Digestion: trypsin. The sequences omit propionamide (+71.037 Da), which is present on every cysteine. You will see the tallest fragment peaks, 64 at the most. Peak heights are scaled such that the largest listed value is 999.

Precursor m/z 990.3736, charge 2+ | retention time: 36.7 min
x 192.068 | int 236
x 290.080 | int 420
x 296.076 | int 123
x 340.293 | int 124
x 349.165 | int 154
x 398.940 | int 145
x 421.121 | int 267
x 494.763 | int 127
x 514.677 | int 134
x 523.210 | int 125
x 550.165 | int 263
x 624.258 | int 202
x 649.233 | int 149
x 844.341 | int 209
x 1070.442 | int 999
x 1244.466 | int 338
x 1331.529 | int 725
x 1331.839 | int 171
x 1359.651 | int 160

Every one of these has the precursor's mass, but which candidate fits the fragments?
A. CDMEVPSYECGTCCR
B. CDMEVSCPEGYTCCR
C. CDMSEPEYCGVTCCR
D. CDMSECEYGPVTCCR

CDMEVSCPEGYTCCR, labeled B. Matched b and y fragment ions: 8 for A, 10 for B, 5 for C and 5 for D.

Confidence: almost certain
Matched peaks:
290.08,b2
349.17,y2
421.12,b3
523.21,y3
550.17,b4
624.26,y4
649.23,b5
844.34,y6
1070.44,y8
1331.53,y10